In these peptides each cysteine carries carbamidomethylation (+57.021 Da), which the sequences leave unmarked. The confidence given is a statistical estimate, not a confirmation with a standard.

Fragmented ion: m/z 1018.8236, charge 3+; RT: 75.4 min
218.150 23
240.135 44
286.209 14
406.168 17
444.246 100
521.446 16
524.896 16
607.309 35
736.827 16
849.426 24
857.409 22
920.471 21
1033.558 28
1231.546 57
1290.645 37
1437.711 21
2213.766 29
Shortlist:
  LLGDCQAVCDVPAAFFGAELAELYPEAK	highly likely, 90%
Modified residues: only the fixed ones | Explained intensity: 79% | Bonds covered: 10 of 27 | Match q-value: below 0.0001 | Protein's organism: Gibberella zeae | Order not shown by the fragments: L1-V8, C9-V11, P12-F15, G17-E19, E22-L23, P25-E26, A27-K28
Fragment ions: y4 444.246, b11 1231.546, int PAA 240.135, y12 1290.645, y5 607.309, y9 1033.558, y7 849.426, y2 218.150, b8 857.409, y8 920.471, y13 1437.711

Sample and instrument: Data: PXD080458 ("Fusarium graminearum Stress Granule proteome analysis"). The sample is from Fusarium graminearum. Digestion was done with trypsin. Which instrument? Q Exactive.